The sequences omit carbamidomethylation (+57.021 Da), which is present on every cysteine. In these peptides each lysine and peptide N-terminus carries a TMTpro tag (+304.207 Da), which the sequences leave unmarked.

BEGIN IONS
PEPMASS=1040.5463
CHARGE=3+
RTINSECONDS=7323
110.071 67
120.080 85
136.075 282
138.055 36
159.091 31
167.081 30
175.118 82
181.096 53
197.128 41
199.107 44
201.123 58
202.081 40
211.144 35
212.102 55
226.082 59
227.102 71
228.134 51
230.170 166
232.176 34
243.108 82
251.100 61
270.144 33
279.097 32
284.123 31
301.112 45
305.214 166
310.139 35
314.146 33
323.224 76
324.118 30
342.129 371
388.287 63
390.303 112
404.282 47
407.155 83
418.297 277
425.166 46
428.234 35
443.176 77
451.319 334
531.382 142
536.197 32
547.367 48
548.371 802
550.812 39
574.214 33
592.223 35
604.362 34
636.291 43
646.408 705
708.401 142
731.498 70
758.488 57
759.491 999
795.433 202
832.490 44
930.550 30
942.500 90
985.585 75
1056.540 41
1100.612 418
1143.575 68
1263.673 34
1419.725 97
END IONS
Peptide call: LIDLPEDYSSLINQASNFSCPK [99%]
PTMs: only the fixed ones
Formula: C126[13C]14H221N29[15N]4O44S
Theoretical neutral mass: 3118.6142 Da
Bond coverage: 14 of 21
Observed mass: 3118.617 Da
Interpreted peaks:
120.080 immonium F
136.075 immonium Y
199.107 internal PE-CO
201.123 internal SL
202.081 internal SN
211.144 internal LP
227.102 internal PE
228.134 internal IN
243.108 internal NQ
251.100 internal YS
279.097 internal DY
305.214 tag ion
314.146 internal NQA
324.118 internal PED-H2O
342.129 internal PED
390.303 a1
418.297 b1
451.319 y1
531.382 b2
548.371 y2
592.223 internal PEDYS
646.408 b3
708.401 y3
731.498 a4
759.491 b4
795.433 y4
942.500 y5
985.585 b6
1056.540 y6
1100.612 b7
1143.575 y7
1263.673 b8
1419.725 b10-H2O

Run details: The material is from Mus musculus. Conditions of this sample: material: chondrocytes; extract: total protein (unenriched); fraction: 11. The proteins had been digested by trypsin. The spectra were recorded on Orbitrap Fusion Lumos.